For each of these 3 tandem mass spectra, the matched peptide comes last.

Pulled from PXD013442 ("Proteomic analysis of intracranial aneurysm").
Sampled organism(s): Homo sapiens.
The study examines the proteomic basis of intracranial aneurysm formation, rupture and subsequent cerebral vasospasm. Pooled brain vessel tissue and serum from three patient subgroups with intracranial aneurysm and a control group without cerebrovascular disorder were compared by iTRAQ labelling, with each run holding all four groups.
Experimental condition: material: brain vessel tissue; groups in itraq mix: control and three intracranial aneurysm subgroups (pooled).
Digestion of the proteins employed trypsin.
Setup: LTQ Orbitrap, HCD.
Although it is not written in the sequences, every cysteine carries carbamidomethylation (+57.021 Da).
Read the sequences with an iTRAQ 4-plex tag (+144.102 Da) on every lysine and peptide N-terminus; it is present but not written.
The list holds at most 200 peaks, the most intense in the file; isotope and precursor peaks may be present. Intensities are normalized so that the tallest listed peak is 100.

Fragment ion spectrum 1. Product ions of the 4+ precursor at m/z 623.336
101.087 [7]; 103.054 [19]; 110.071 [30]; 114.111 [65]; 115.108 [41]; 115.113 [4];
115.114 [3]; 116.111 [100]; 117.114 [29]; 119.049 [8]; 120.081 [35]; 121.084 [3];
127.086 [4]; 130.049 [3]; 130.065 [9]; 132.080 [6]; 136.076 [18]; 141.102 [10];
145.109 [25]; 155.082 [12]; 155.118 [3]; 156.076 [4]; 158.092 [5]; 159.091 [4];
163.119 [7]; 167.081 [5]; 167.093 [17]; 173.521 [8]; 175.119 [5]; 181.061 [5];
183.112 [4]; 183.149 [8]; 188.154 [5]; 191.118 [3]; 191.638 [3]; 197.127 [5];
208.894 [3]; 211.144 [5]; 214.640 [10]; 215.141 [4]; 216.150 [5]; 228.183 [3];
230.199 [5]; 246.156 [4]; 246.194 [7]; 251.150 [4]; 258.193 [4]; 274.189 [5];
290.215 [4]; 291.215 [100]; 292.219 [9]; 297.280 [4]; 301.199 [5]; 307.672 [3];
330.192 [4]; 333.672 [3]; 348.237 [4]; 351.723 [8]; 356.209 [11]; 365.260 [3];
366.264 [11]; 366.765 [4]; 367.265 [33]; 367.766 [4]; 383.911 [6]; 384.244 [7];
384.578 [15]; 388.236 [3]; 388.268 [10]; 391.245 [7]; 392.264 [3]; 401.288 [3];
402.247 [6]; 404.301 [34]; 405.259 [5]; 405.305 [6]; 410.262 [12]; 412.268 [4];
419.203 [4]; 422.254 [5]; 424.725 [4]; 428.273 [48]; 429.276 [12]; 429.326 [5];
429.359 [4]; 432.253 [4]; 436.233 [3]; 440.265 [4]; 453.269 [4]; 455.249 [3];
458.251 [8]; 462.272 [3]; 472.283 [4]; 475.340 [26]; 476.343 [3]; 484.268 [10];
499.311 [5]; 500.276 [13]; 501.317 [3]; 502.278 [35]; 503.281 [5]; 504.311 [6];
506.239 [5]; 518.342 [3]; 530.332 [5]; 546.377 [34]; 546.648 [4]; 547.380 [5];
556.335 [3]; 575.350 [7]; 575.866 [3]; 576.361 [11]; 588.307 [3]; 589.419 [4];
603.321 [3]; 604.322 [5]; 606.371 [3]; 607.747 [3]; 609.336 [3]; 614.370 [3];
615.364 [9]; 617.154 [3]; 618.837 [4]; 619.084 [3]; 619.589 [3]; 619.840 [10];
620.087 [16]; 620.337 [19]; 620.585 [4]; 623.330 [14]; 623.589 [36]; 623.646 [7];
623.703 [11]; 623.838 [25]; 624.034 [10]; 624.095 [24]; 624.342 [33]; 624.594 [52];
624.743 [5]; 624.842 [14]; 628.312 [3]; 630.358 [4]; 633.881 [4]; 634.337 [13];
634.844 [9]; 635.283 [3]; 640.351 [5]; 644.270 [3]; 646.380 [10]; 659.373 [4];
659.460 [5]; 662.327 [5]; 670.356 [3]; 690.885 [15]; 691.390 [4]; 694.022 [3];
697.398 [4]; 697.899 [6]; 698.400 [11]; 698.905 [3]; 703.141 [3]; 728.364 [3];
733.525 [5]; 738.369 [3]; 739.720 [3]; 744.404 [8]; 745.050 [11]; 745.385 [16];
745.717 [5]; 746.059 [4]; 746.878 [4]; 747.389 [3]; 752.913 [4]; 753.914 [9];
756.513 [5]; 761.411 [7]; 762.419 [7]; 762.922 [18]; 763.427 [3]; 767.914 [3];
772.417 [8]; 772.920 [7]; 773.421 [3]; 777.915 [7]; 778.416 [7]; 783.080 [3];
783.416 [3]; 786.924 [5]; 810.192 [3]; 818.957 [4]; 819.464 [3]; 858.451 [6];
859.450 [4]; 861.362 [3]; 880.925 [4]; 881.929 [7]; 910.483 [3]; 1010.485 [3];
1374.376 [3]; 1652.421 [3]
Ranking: {"LPGIVAEGRDDLYVSDAFHK": "99%"}
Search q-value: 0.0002
Protein: Antithrombin-III (SERPINC1, P01008)
Explained peaks: 110.071 = immonium H, 114.111 = reporter, 115.108 = reporter, 115.113 = reporter, 115.114 = reporter, 116.111 = reporter, 117.114 = reporter, 120.081 = immonium F, 121.084 = immonium F+i, 136.076 = immonium Y, 145.109 = whole tag, 214.640 = y2²⁺, 215.141 = y2²⁺+i, 230.199 = a1, 258.193 = b1, 274.189 = y1-NH3, 291.215 = y1, 292.219 = y1+i, 410.262 = y2-H2O, 412.268 = b3, 424.725 = y6²⁺, 428.273 = y2, 429.276 = y2+i, 575.350 = y3, 603.321 = y9-H2O²⁺, 618.837 = precursor-H2O⁴⁺, 619.084 = precursor-NH3⁴⁺, 634.337 = b11²⁺, 634.844 = b11²⁺+i, 646.380 = y4, 690.885 = b12²⁺, 691.390 = b12²⁺+i, 745.050 = y19³⁺, 745.385 = y19³⁺+i, 745.717 = y19³⁺+2i, 746.059 = y19³⁺+3i, 761.411 = y5, 772.417 = b13²⁺, 772.920 = b13²⁺+i, 773.421 = b13²⁺+2i

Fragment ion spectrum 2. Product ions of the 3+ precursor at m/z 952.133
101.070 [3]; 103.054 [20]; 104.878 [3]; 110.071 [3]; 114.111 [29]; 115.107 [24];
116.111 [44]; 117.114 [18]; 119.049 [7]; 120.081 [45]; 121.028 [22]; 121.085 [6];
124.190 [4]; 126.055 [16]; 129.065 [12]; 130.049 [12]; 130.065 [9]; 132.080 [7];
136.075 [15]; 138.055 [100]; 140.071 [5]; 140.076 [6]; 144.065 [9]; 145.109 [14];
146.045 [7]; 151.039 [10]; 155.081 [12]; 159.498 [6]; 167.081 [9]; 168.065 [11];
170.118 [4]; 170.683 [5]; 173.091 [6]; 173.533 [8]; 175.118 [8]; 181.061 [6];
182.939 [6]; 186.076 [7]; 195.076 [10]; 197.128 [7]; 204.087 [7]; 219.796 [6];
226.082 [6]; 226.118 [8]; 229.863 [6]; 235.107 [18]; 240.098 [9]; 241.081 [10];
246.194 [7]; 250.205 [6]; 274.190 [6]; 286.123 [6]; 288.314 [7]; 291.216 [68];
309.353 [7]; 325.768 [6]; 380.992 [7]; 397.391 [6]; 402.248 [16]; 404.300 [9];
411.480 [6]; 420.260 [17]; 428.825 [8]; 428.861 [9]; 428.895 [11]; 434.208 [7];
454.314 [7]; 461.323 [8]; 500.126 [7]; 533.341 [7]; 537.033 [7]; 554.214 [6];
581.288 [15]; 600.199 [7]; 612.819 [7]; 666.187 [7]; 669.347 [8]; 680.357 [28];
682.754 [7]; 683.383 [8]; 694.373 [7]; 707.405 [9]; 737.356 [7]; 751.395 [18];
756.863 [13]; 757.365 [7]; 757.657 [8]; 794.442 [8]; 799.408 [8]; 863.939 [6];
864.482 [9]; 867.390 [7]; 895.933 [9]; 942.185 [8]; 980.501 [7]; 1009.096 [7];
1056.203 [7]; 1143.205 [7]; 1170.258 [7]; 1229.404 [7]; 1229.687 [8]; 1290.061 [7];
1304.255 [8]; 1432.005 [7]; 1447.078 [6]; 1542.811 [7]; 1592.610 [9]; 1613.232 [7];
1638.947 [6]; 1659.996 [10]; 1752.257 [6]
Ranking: {"LCYVALDFEQEM(ox)ATAASSSSLEK": "90%"}
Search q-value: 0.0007
Explained peaks: 101.070 = immonium Q, 114.111 = reporter, 115.107 = reporter, 116.111 = reporter, 117.114 = reporter, 120.081 = immonium F, 121.085 = immonium F+i, 136.075 = immonium Y, 145.109 = whole tag, 274.190 = y1-NH3, 291.216 = y1, 402.248 = y2-H2O, 420.260 = y2, 533.341 = y3, 581.288 = b3, 680.357 = b4, 707.405 = y5, 751.395 = b5, 794.442 = y6, 864.482 = b6

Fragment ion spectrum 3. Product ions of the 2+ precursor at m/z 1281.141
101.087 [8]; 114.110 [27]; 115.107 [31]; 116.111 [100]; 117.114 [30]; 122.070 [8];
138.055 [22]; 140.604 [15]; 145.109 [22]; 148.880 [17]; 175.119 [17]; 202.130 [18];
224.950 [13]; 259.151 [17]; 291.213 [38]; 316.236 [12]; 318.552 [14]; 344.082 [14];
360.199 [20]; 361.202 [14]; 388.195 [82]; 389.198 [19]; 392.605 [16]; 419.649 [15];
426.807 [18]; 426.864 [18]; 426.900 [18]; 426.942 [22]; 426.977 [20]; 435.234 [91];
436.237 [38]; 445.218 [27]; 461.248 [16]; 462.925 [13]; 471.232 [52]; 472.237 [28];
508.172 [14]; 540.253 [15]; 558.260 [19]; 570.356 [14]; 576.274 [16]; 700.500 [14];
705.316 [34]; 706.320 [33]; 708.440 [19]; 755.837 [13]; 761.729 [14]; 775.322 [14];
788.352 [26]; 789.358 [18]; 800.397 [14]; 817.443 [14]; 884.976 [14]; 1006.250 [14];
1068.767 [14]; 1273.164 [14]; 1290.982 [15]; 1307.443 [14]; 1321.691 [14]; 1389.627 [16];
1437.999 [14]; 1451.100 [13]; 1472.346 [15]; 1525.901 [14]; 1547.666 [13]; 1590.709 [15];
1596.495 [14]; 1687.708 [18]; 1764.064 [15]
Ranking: {"GGETSEM(ox)YLIQPDSSVKPYR": "90%"}
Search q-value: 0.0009
Protein: Fibrinogen beta chain (FGB, P02675)
Explained peaks: 114.110 = reporter, 115.107 = reporter, 116.111 = reporter, 117.114 = reporter, 145.109 = whole tag, 175.119 = y1, 202.130 = b1, 259.151 = b2, 360.199 = a3, 388.195 = b3, 389.198 = b3+i, 435.234 = y3, 436.237 = y3+i, 471.232 = b4-H2O, 472.237 = b4-H2O+i, 558.260 = b5-H2O, 576.274 = b5, 705.316 = b6, 788.352 = b7-CH4SO, 789.358 = b7-CH4SO+i